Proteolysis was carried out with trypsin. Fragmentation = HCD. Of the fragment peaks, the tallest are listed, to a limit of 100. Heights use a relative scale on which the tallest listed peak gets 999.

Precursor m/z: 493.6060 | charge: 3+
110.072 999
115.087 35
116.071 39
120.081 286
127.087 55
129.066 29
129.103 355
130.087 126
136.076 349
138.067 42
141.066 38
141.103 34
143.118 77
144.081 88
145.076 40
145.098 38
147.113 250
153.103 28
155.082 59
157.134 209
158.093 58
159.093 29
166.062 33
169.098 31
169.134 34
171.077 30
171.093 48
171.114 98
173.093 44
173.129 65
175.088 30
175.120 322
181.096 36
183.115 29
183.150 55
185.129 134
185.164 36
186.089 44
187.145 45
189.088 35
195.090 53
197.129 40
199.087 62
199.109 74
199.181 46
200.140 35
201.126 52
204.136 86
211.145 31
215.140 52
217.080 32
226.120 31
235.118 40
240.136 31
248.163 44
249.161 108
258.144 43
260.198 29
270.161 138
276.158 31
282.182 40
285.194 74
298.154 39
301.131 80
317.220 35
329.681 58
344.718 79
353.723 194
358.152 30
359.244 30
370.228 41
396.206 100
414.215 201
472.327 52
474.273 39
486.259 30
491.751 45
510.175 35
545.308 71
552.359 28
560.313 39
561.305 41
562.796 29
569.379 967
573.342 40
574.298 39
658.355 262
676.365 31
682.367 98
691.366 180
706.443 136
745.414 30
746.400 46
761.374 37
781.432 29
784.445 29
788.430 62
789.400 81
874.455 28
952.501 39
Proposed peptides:
- ALVATAGNVHAAVER - high, 99%
Precursor mass error: -2.7 ppm
Matched intensity: 22%
Backbone bonds with an ion: 8 of 14
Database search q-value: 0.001
Ions assigned: 175.120 y1, 474.273 y4, 545.308 y5, 682.367 y6, 781.432 y7, 952.501 y9, 562.796 y11^2+, 185.129 b2, 158.093 y1-17, 157.134 a2, 110.072 imm. H